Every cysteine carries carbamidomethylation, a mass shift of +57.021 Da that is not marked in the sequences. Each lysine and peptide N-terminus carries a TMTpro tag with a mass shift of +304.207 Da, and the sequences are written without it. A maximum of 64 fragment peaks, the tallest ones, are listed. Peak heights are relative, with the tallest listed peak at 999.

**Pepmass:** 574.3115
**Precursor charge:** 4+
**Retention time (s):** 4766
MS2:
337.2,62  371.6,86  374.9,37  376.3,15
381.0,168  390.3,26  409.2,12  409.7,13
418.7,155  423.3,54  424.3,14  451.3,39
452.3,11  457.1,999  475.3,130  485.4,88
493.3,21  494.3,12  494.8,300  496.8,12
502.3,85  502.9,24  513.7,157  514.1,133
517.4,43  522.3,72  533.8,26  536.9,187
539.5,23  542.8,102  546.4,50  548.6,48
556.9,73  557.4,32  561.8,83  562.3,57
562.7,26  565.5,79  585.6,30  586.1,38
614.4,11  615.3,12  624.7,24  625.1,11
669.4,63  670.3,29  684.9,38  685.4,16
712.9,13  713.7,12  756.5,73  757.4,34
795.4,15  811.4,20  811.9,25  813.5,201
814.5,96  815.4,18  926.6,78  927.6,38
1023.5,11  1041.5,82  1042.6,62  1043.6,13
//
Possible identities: {"RPDGSVSHLDLGSFVFTR": "confident, 99%"}
Modified residues: only the fixed ones
Chemical formula: C96[13C]7H161N27[15N]2O30
Calculated monoisotopic mass: 2293.2140 Da
Matched intensity: 58%
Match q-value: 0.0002
Taxon: Streptomyces formicae
Neutral mass: 2293.217 Da
Stretches of unproven order: R1-D3, G4-S7, H8-L9, F14-V15, F16-R18
Annotated peaks: 337.2 -> b3²⁺, 418.7 -> b9³⁺, 423.3 -> y3, 424.3 -> y3 13C, 457.1 -> b10³⁺, 494.8 -> b11³⁺, 502.3 -> b7²⁺, 513.7 -> b12³⁺, 542.8 -> b13³⁺, 669.4 -> y5, 670.3 -> y5 13C, 684.9 -> b10²⁺, 756.5 -> y6, 757.4 -> y6 13C, 813.5 -> y7, 814.5 -> y7 13C, 926.6 -> y8, 1041.5 -> y9, 1042.6 -> y9 13C

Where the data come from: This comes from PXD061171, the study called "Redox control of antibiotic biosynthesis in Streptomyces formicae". Organism: Streptomyces formicae. Recorded for this sample: material: whole-cell biomass; medium: SFM agar; time: 5 days growth. Protease: trypsin. Instrument = Orbitrap Eclipse; fragmentation = CID. Fragment m/z values are accurate only to about 0.5.